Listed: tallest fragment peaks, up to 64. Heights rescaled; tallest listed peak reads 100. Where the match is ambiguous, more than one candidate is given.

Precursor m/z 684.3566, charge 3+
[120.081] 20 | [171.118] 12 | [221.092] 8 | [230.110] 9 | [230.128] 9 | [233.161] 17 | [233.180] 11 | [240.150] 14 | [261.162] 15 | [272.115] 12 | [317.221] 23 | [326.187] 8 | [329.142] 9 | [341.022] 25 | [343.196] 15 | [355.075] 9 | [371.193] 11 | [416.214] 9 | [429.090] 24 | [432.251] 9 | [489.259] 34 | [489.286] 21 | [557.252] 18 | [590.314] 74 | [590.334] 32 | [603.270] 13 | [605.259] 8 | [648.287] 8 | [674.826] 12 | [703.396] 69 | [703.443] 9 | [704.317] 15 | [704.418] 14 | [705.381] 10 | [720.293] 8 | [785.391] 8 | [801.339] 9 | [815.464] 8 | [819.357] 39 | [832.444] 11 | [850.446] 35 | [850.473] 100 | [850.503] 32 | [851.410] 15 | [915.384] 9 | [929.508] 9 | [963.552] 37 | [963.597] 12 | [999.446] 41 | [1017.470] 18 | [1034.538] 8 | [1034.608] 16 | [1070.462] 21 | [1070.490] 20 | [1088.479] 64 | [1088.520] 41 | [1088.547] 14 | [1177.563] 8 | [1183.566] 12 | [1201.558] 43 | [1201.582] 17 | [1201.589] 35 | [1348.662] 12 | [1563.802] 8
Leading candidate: VGDVGEFDPTAIFLTGDGLK
Confidence in the match: confident, 99%
Chemical formula: C93H143N21O31; Precursor error: +10.8 ppm; Explained intensity: 53%; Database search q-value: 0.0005; Neutral mass: 2050.048 Da; Residues the ladder does not order: V1-V4, G5-E6, P9-T10, G18-K20
Peak annotations:
[120.081] 20 = imm. F | [171.118] 12 = ? | [221.092] 8 = ? | [230.110] 9 = ? | [230.128] 9 = ? | [233.161] 17 = ? | [233.180] 11 = ? | [240.150] 14 = ? | [261.162] 15 = IF internal | [272.115] 12 = ? | [317.221] 23 = y3 | [326.187] 8 = ? | [329.142] 9 = ? | [341.022] 25 = ? | [343.196] 15 = y7-H2O²⁺ | [355.075] 9 = ? | [371.193] 11 = b4 | [416.214] 9 = ? | [429.090] 24 = ? | [432.251] 9 = y4 | [489.259] 34 = y5 | [489.286] 21 = ? | [557.252] 18 = b6 | [590.314] 74 = y6 | [590.334] 32 = ? | [603.270] 13 = ? | [605.259] 8 = ? | [648.287] 8 = ? | [674.826] 12 = ? | [703.396] 69 = y7 | [703.443] 9 = ? | [704.317] 15 = b7 | [704.418] 14 = ? | [705.381] 10 = ? | [720.293] 8 = ? | [785.391] 8 = ? | [801.339] 9 = b8-H2O | [815.464] 8 = ? | [819.357] 39 = b8 | [832.444] 11 = y8-H2O | [850.446] 35 = ? | [850.473] 100 = y8 | [850.503] 32 = ? | [851.410] 15 = ? | [915.384] 9 = ? | [929.508] 9 = ? | [963.552] 37 = y9 | [963.597] 12 = ? | [999.446] 41 = b10-H2O | [1017.470] 18 = b10 | [1034.538] 8 = ? | [1034.608] 16 = y10 | [1070.462] 21 = ? | [1070.490] 20 = b11-H2O | [1088.479] 64 = b11 | [1088.520] 41 = ? | [1088.547] 14 = ? | [1177.563] 8 = ? | [1183.566] 12 = b12-H2O | [1201.558] 43 = ? | [1201.582] 17 = b12 | [1201.589] 35 = ? | [1348.662] 12 = b13 | [1563.802] 8 = ?

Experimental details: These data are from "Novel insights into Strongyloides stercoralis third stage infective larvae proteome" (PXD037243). Sample source (organism): Strongyloides stercoralis. The sample: material: infective third-stage larvae (iL3); time: 3 days agar plate culture; extract: RapiGest SF in TEAB lysate, tryptic digest. Enzyme: trypsin. Instrument for these spectra: TripleTOF 5600.